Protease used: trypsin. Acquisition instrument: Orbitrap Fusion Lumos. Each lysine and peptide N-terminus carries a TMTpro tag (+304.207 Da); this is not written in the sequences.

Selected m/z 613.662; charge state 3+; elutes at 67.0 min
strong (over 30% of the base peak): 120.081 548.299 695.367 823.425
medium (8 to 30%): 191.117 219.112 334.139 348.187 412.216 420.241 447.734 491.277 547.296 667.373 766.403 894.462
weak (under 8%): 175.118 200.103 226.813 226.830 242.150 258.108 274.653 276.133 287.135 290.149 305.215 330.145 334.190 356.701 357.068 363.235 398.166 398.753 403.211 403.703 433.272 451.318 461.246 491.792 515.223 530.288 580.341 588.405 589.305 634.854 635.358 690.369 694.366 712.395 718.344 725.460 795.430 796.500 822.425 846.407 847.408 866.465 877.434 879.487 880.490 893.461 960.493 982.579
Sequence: QFDALLQEQSAQR isolated at M+1 (confidence 0.90)
Bonds covered: 10 of 12 | Neutral mass: 1837.964 Da (M+1 peak) | Order not fixed by the main ion series: S10-Q12
Ions assigned: immonium F (120.08); y1 (175.12); QSA internal (287.14); tag ion (305.22); FDA internal (334.14); b1 (433.27); y4 (461.25); b2 (580.34); y5 (589.31); a3 (667.37); b3 (695.37); y6 (718.34); b4 (766.40); y7 (846.41); y7 isotope (847.41); b5 (879.49); b5 isotope (880.49)